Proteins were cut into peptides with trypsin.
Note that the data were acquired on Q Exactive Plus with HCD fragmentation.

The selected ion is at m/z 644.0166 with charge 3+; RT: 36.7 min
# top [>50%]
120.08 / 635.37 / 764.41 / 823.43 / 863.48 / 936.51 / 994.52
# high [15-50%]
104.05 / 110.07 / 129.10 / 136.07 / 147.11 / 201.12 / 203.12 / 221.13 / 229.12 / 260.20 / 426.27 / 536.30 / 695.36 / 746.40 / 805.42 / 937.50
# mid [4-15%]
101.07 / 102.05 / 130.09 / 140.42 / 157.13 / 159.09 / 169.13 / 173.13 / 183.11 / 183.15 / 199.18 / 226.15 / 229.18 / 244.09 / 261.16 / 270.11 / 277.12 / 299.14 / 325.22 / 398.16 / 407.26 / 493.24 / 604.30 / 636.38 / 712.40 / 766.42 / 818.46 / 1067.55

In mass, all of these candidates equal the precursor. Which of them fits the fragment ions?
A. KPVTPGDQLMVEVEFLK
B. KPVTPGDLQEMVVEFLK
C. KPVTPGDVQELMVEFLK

Which one? A, KPVTPGDQLMVEVEFLK.

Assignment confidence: 99%
Fragment assignments: 101.07 -> immonium Q, 102.05 -> immonium E, 104.05 -> immonium M, 120.08 -> immonium F, 129.10 -> y1-18, 130.09 -> y1-17, 147.11 -> y1, 173.13 -> int VT-28, 183.11 -> int VT-18, 201.12 -> int VT, 226.15 -> b2, 229.12 -> int VE, 244.09 -> int DQ, 260.20 -> y2, 261.16 -> int FL, 270.11 -> int PGD, 277.12 -> int EF, 325.22 -> b3, 398.16 -> int PGDQ, 407.26 -> y3, 426.27 -> b4, 536.30 -> y4, 635.37 -> y5, 695.36 -> b7, 746.40 -> y6-18, 764.41 -> y6, 805.42 -> b8-18, 823.43 -> b8, 863.48 -> y7, 936.51 -> b9, 994.52 -> y8, 1067.55 -> b10